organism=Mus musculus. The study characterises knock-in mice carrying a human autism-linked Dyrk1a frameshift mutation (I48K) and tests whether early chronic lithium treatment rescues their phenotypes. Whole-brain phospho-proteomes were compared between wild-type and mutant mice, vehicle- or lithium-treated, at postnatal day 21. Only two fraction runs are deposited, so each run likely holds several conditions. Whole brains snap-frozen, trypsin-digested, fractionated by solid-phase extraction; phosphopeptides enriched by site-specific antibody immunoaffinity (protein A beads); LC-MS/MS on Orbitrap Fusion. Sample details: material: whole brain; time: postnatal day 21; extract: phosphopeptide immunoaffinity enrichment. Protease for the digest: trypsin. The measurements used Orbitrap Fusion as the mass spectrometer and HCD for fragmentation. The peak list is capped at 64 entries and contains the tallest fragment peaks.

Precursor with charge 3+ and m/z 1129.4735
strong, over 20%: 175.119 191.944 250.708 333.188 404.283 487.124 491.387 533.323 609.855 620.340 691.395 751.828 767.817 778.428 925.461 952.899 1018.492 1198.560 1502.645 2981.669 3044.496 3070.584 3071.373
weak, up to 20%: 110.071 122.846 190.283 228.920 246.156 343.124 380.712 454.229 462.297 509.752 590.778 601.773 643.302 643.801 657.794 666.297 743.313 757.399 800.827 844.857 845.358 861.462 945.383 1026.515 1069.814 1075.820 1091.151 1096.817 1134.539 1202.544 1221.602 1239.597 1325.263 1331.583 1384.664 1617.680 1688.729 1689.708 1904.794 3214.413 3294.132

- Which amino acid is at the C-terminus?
  R, arginine.

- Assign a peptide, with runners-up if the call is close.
  1. [+304.2071]-VESASM[+15.9949]TGDSVSEADGNES[+79.9663]DSSSHSSLSAR (98%)

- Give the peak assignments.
  175.12 y1 | 246.16 y2 | 333.19 y3 | 620.34 y6 | 757.40 y7 | 1018.49 y10 | 509.75 y10++ | 800.83 y15++ | 404.28 b1 | 533.32 b2 | 691.40 b4 | 778.43 b5 | 925.46 b6 | 1026.52 b7 | 1198.56 b9 | 1384.66 b11 | 1202.54 y12-H3PO4 | 601.77 y12-H3PO4++ | 1331.58 y13-H3PO4 | 666.30 y13-H3PO4++ | 1502.65 y15-H3PO4 | 751.83 y15-H3PO4++ | 1617.68 y16-H3PO4 | 1688.73 y17-H3PO4 | 844.86 y17-H3PO4++ | 1904.79 y19-H3PO4 | 952.90 y19-H3PO4++ | 861.46 b6-CH4SO | 1221.60 b10-CH4SO | 1096.82 parent-H3PO4+++ | 110.07 imm. H | 845.36 y17-H3PO4++ isotope

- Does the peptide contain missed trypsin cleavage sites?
  No, none.

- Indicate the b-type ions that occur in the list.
  b1, b2, b4, b5, b6, b7, b9 and b11.

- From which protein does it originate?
  Golgin subfamily A member 3 (Golga3, P55937), residues 294 to 323.